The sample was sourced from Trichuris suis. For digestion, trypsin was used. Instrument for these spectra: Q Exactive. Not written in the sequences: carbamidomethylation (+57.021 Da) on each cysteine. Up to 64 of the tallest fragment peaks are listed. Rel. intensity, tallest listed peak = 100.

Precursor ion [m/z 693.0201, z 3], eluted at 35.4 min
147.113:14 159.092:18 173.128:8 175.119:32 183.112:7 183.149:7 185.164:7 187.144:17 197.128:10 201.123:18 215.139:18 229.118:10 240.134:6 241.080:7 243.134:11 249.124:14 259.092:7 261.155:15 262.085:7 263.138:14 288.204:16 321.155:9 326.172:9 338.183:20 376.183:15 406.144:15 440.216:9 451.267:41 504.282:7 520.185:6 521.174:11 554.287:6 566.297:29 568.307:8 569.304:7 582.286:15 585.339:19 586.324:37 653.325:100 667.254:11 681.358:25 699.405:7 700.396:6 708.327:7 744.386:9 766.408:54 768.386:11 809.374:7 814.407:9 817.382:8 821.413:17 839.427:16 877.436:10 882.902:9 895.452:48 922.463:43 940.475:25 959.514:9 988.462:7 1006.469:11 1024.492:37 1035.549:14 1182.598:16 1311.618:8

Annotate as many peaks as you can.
{"175.119": "y1 +R", "338.183": "y2 +Y", "451.267": "y3 +I", "566.297": "y4 +D", "653.325": "y5 +S", "766.408": "y6 +L", "895.452": "y7 +E", "1024.492": "y8 +E", "215.139": "b2 +LT", "582.286": "b5 +ETH", "681.358": "b6 +V", "768.386": "b7 +S", "839.427": "b8 +A", "940.475": "b9 +T", "1182.598": "b11 +LE", "321.155": "y2-NH3", "877.436": "y7-H2O", "197.128": "b2-H2O", "326.172": "b3-H2O", "821.413": "b8-H2O", "922.463": "b9-H2O", "1035.549": "b10-H2O", "187.144": "a2", "173.128": "internal LS-CO", "183.112": "internal LS-H2O", "201.123": "internal LS", "229.118": "internal DI", "241.080": "internal EE-H2O", "243.134": "internal LE", "259.092": "internal EE"}

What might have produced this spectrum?
LTETHVSATLEELSDIYR
Assignment confidence: 0.99
Also possible: none